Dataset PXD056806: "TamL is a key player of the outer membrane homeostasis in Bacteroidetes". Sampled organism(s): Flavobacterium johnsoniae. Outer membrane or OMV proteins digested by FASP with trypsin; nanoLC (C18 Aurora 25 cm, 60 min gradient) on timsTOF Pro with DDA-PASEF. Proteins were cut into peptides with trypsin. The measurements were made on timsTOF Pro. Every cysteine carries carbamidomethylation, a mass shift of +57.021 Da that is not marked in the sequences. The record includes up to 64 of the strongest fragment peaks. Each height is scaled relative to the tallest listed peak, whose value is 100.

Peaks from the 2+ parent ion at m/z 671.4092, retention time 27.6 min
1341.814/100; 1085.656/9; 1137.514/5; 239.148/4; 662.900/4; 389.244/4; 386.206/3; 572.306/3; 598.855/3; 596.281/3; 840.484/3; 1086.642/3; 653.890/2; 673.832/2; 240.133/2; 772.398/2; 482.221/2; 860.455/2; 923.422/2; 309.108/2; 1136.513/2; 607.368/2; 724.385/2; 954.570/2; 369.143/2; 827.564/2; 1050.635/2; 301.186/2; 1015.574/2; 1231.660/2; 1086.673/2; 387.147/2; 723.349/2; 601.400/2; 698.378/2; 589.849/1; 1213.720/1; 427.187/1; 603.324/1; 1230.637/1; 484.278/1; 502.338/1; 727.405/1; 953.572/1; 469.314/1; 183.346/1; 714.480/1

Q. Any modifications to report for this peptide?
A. No, there is none to report.

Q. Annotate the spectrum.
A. y3 +NKK 389.244, y4 +L 502.338, y5 +V 601.400, y6 +L 714.480, y7 +L 827.564, y9 +EE 1085.656, y10 +Q 1213.720, y10++ 607.368, b3 +KQE 386.206, b7 840.484, b8 +L 953.572, y10-NH3++ 598.855, b2-H2O 239.148, b2-NH3 240.133, b6-NH3 724.385, b10-NH3++ 589.849, prec-NH3++ 662.900, prec 1341.814

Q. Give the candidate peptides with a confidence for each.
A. KQEELLVLNKK
ID confidence: 0.99
Next best: none

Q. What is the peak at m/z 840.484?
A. At m/z 840.484: b7, corresponding to the first 7 residues (KQEELLV), charge 1+.

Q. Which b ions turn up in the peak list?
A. b3, b7 and b8.